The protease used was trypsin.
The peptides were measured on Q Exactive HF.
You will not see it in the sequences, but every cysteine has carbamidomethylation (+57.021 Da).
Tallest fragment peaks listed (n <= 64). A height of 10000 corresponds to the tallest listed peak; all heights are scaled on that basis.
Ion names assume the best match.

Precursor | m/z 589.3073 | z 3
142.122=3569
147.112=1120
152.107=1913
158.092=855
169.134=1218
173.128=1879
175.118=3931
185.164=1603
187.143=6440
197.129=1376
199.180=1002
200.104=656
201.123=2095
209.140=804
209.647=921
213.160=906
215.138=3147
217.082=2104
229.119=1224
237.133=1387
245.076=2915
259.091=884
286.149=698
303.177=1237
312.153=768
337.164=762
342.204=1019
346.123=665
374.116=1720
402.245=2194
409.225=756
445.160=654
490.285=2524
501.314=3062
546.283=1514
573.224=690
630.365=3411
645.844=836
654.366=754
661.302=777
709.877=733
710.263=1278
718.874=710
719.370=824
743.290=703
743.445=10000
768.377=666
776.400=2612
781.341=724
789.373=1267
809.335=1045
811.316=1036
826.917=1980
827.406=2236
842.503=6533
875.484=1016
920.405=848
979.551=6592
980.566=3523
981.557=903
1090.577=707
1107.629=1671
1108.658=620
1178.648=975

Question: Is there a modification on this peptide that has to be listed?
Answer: Negative.

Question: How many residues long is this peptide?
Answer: 15 residues in total.

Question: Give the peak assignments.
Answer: y6 = 743.445, y8 = 979.551, y7 = 842.503, a2 = 187.143, y1 = 175.118, y5 = 630.365, b2 = 215.138, y4 = 501.314, int. DE = 245.076, y13++ = 776.400, y8++ = 490.285, y3 = 402.245, int. TD = 217.082, int. EV-CO = 201.123, y14++ = 826.917, int. DEE = 374.116, y9 = 1107.629, int. VL-CO = 185.164, int. HV = 237.133, b2-H2O = 197.129, y2 = 303.177, int. EV = 229.119, int. VLE = 342.204, y10 = 1178.648, int. VL = 213.160, int. EE = 259.091, y1-NH3 = 158.092, y11-NH3++ = 645.844, y12++ iso1 = 719.370, int. HV-CO = 209.140, b3-H2O = 312.153, y11++ = 654.366, y12-H2O++ = 709.877, y12++ = 718.874, y2-NH3 = 286.149, int. TDE = 346.123, int. AQ = 200.104

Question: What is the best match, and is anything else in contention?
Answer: LTDEEAQHVLEVVQR
Match probability: 99%

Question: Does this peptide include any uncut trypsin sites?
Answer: No missed cleavages.

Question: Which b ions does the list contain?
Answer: b2.

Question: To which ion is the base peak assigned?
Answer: Identity of m/z 743.445: y6 - the last 6 residues (LEVVQR), charge 1+.